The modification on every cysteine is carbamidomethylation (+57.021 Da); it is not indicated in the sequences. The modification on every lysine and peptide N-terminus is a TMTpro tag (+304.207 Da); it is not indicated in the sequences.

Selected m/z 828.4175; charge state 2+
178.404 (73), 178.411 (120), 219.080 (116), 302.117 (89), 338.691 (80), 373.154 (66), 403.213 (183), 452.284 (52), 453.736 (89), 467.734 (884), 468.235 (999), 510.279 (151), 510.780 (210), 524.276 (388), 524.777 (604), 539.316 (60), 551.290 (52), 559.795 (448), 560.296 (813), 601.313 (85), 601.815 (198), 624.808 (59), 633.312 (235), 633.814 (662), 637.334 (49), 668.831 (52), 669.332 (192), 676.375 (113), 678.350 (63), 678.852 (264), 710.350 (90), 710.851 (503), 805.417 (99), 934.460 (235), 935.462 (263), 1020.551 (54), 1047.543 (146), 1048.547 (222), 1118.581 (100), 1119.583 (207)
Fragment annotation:
452.284: b_1
524.276: b_6++
539.316: b_2
559.795: b_7++
633.312: b_8++
668.831: b_9++
676.375: b_3
710.350: b_10-H2O++
805.417: b_4
934.460: b_5
935.462: b_5 iso1
1047.543: b_6
1118.581: b_7
Candidates:
- FSHEEIAM(ox)ATVT (firm, 99%)
Mods: oxidation on M8
Elemental formula: C66[13C]7H115N15[15N]2O24S
Calculated mass: 1654.8197 Da
Precursor mass error: +0.4 ppm
Explained intensity: 24%
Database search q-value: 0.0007
Source protein: Fructose-bisphosphate aldolase A (ALDOA, P04075)
Protein positions: 244-255
Stretches of unproven order: T10-T12

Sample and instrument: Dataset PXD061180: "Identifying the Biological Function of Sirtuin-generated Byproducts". organism=Homo sapiens. The sample: strain: HCT116; material: cell lysate; extract: soluble fraction after 48-58 °C heat gradient; multiplexed treatments: water control, O-acetyl-ADP-ribose, ADP-ribose, nicotinamide, NAD, AMP (1 mM each). Enzymatic digestion was performed using trypsin. How were the spectra acquired? On Orbitrap Fusion Lumos, using HCD.